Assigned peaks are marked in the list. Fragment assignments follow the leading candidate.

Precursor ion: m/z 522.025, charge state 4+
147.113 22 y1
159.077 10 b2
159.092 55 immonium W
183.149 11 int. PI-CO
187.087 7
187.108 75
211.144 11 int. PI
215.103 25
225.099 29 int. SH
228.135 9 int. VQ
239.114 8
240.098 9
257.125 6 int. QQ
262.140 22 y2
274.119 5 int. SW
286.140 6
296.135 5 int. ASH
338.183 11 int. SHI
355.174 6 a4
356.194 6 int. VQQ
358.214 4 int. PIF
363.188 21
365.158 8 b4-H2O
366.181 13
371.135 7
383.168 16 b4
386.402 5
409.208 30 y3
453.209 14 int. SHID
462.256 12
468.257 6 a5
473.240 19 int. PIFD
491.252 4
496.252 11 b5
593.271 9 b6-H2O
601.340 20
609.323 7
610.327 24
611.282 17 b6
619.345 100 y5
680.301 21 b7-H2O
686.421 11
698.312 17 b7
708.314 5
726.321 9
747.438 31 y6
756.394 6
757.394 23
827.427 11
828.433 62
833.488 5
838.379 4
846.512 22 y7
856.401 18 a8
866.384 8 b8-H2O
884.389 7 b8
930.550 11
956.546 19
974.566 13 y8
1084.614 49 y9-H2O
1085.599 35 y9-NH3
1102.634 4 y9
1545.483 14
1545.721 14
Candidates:
  SASHIDSWVQQVKPIFDK [0.99]
Mods: none
Calculated monoisotopic mass: 2084.0691 Da
Matched intensity: 60%
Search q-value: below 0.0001
Observed mass: 2084.071 Da

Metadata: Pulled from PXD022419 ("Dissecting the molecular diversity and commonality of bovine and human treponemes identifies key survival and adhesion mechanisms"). Recorded for this sample: organism: Treponema phagedenis; material: cell pellet. Enzyme used for proteolysis: trypsin. What were the spectra measured on? Q Exactive.